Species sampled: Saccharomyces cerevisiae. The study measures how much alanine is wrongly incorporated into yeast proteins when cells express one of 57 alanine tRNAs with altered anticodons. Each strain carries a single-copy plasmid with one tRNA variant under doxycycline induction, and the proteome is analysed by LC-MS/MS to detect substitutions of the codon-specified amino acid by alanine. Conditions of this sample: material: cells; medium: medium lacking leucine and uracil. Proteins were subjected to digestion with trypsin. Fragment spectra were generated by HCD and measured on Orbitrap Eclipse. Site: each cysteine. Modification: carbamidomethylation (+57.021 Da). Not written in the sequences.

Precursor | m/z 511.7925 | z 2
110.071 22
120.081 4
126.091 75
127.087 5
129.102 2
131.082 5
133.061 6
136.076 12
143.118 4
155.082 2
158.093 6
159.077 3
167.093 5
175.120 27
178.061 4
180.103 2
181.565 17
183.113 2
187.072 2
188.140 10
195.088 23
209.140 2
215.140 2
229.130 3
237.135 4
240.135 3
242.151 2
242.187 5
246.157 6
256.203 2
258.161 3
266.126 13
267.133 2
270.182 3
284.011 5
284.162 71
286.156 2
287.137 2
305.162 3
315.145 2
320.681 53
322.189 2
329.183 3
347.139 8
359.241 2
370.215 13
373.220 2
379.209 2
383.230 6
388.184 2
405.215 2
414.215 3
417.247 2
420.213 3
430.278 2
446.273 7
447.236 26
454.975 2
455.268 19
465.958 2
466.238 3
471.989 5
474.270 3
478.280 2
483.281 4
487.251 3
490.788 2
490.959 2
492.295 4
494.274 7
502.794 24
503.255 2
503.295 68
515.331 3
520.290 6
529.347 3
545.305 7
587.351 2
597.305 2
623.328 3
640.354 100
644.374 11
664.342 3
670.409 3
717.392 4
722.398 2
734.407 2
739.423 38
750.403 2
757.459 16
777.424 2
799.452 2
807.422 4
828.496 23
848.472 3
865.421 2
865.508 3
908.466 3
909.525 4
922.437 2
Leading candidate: (+42.01)-AK(+42.01)VHGSLAR
Match probability: 99%
Other contenders: n/a
Modifications: acetylation on the N-terminus and acetylation on K2
Theoretical neutral mass: 1021.5669 Da
Precursor error: +3.5 ppm
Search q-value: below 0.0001
Source protein: Small ribosomal subunit protein eS30A (RPS30A, P0CX33)
Residues: 2-10
Precursor neutral mass: 1021.570 Da
Fragment matches: immonium H (110.07), immonium K(ac)-NH3 (126.09), immonium K(ac) (143.12), y1-NH3 (158.09), int HG-CO (167.09), y1 (175.12), int HG (195.09), int VH-CO (209.14), y2-NH3 (229.13), int VH (237.14), int K(+42.01)V-CO (242.19), y2 (246.16), b2-NH3 (267.13), int K(+42.01)V (270.18), b2 (284.16), y6²⁺ (320.68), int GSLA (329.18), y3 (359.24), y7²⁺ (370.22), b3 (383.23), y4 (446.27), y8²⁺ (455.27), a4 (492.30), y5 (503.30), b4 (520.29), y6-NH3 (623.33), y6 (640.35), b6 (664.34), y7-NH3 (722.40), y7 (739.42), b7 (777.42), b8 (848.47), y8 (909.53)